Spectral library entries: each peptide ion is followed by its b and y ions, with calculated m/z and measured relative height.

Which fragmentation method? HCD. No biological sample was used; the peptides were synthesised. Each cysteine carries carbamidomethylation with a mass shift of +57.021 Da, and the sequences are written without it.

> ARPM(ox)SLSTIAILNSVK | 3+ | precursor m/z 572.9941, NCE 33
147.113 13 y(1)
228.146 8 b(2)
236.620 1 b(4)++
246.181 6 y(2)
280.136 8 b(5)++
333.213 10 y(3)
336.679 8 b(6)++
337.216 2 y(6)++
380.195 5 b(7)++
430.718 6 b(8)++
447.256 31 y(4)
472.234 7 b(4)
487.260 6 b(9)++
522.779 4 b(10)++
559.266 35 b(5)
560.340 57 y(5)
672.350 30 b(6)
673.424 54 y(6)
744.461 100 y(7)
759.382 13 b(7)
857.545 14 y(8)
860.429 54 b(8)
958.593 7 y(9)
973.514 10 b(9)
1044.551 16 b(10)
1045.625 6 y(10)
1157.635 2 b(11)

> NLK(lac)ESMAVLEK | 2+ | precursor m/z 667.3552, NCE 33
147.113 52 y(1)
228.134 23 b(2)
276.155 22 y(2)
389.239 52 y(3)
428.250 50 b(3)
488.308 29 y(4)
553.792 13 y(9)++
559.345 21 y(5)
690.385 11 y(6)
777.417 62 y(7)
906.460 100 y(8)
1106.576 77 y(9)

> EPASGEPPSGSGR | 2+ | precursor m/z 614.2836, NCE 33
175.119 8 y(1)
227.103 1 b(2)
298.140 35 b(3)
465.717 17 y(10)++
560.279 23 y(6)
668.289 1 b(7)
930.428 100 y(10)

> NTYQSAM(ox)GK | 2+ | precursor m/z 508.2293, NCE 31
147.113 6 y(1)
204.134 25 y(2)
216.098 80 b(2)
319.152 8 y(6)++
351.170 27 y(3)
379.161 20 b(3)
400.684 7 y(7)++
422.207 22 y(4)
451.208 1 y(8)++
507.220 2 b(4)
509.239 100 y(5)
637.297 59 y(6)
800.361 84 y(7)
869.346 1 b(8)
901.408 10 y(8)

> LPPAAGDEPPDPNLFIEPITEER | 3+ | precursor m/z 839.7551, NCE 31
175.119 100 y(1)
211.144 68 b(2)
217.106 6 y(3)++
304.162 32 y(2)
324.172 11 y(5)++
507.293 25 b(6)
622.320 21 b(7)
744.389 74 y(6)
751.362 56 b(8)
873.431 16 y(7)
986.515 20 y(8)
1060.495 46 b(11)
1133.584 89 y(9)
1157.547 25 b(12)
1202.587 11 y(22)++

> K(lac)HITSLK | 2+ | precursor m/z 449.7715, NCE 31
147.113 91 y(1)
260.197 12 y(2)
320.177 4 b(5)++
338.182 100 b(2)
347.229 17 y(3)
349.713 23 y(6)++
448.277 48 y(4)
451.266 33 b(3)
552.314 12 b(4)
561.361 46 y(5)
639.346 29 b(5)
698.420 40 y(6)
752.430 15 b(6)

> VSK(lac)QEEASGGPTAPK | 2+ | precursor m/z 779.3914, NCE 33
147.113 6 y(1)
187.108 4 b(2)
244.166 71 y(2)
315.203 13 y(3)
387.224 12 b(3)
416.250 2 y(4)
513.303 17 y(5)
515.282 8 b(4)
570.325 12 y(6)
627.346 29 y(7)
644.325 6 b(5)
686.341 9 y(13)++
714.378 49 y(8)
773.368 3 b(6)
785.415 52 y(9)
844.405 1 b(7)
914.458 51 y(10)
1043.500 100 y(11)
1171.559 60 y(12)
1314.617 3 b(13)
1371.675 8 y(13)
1458.707 4 y(14)

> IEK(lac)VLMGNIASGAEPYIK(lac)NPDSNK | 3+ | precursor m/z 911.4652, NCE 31
131.081 1 y(2)++
147.113 29 y(1)
232.111 2 y(4)++
243.134 12 b(2)
348.188 26 y(3)
437.717 7 y(7)++
443.250 80 b(3)
463.215 8 y(4)
479.257 3 b(8)++
494.259 14 y(8)++
535.799 22 b(9)++
542.318 39 b(4)
560.267 100 y(5)
571.318 36 b(10)++
575.791 12 y(9)++
624.317 48 y(10)++
643.345 7 b(12)++
655.403 23 b(5)
674.310 57 y(6)
678.863 2 b(13)++
724.357 1 y(12)++
743.385 2 b(14)++
786.443 35 b(6)
791.911 11 b(15)++
796.384 3 y(14)++
843.464 8 b(7)
874.427 68 y(7)
888.444 2 y(16)++
957.507 57 b(8)
973.976 2 y(18)++
987.511 28 y(8)
1039.497 1 y(19)++
1070.591 14 b(9)
1135.590 3 b(20)++
1141.629 10 b(10)
1150.574 9 y(9)
1247.627 81 y(10)
1356.719 2 b(13)
1376.669 16 y(11)
1447.706 1 y(12)
1485.762 3 b(14)
1504.728 5 y(13)
1591.760 17 y(14)
1745.878 2 b(16)

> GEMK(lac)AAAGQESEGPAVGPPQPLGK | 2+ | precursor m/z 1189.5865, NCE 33
147.113 8 y(1)
204.134 17 y(2)
317.218 6 y(3)
318.112 8 b(3)
414.271 72 y(4)
518.228 8 b(4)
589.265 11 b(5)
639.382 15 y(6)
660.302 12 b(6)
736.435 75 y(7)
793.457 100 y(8)
892.525 16 y(9)
1060.615 15 y(11)
1117.636 31 y(12)
1333.711 20 y(14)
1462.754 10 y(15)
1647.834 17 y(17)
1718.871 10 y(18)

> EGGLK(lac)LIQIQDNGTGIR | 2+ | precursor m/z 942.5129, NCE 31
175.119 89 y(1)
187.071 1 b(2)
244.093 20 b(3)
288.203 5 y(2)
345.224 11 y(3)
357.177 23 b(4)
446.272 9 y(4)
503.294 6 y(5)
557.293 19 b(5)
617.337 31 y(6)
634.348 2 b(11)++
670.377 35 b(6)
732.363 33 y(7)
783.461 7 b(7)
860.422 54 y(8)
911.520 8 b(8)
973.506 92 y(9)
1024.604 3 b(9)
1101.565 100 y(10)
1214.649 66 y(11)
1327.733 56 y(12)
1527.849 20 y(13)
1539.801 3 b(14)

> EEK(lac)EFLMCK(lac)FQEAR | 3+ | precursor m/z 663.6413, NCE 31
175.119 35 y(1)
246.156 44 y(2)
252.132 15 y(4)++
259.092 17 b(2)
368.163 4 b(5)++
375.199 44 y(3)
425.725 4 y(6)++
459.209 38 b(3)
490.226 1 b(7)++
503.257 66 y(4)
505.740 19 y(7)++
571.260 6 y(8)++
588.251 2 b(4)
650.326 100 y(5)
735.320 25 b(5)
848.404 24 b(6)
850.442 39 y(6)
907.902 4 b(13)++
979.444 2 b(7)

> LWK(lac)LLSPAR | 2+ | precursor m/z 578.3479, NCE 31
175.119 19 y(1)
215.624 1 y(4)++
246.156 2 y(2)
300.171 25 b(2)
343.209 16 y(3)
428.766 8 y(7)++
430.241 41 y(4)
500.287 36 b(3)
521.806 13 y(8)++
543.325 52 y(5)
613.371 7 b(4)
656.409 80 y(6)
726.455 2 b(5)
813.487 1 b(6)
856.525 100 y(7)
1042.604 5 y(8)

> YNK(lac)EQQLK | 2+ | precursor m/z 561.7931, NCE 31
147.113 100 y(1)
260.197 13 y(2)
278.114 23 b(2)
368.169 1 b(5)++
388.255 15 y(3)
423.240 5 y(6)++
480.261 9 y(7)++
516.314 23 y(4)
645.357 25 y(5)
735.331 11 b(5)
845.473 35 y(6)
863.389 12 b(6)
959.516 11 y(7)

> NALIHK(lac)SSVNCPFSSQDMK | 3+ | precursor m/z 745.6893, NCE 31
147.113 10 y(1)
186.087 25 b(2)
261.123 1 y(4)++
278.153 17 y(2)
299.171 21 b(3)
375.219 1 b(6)++
393.180 9 y(3)
412.255 5 b(4)
418.735 2 b(7)++
421.689 1 y(7)++
462.251 1 b(8)++
470.216 24 y(8)++
511.785 1 b(9)++
521.239 8 y(4)
549.314 10 b(5)
568.807 6 b(10)++
608.271 19 y(5)
695.303 39 y(6)
749.430 17 b(6)
770.882 1 b(13)++
836.462 16 b(7)
842.371 20 y(7)
923.495 13 b(8)
939.424 100 y(8)
968.948 50 y(16)++
1022.563 12 b(9)
1136.606 17 b(10)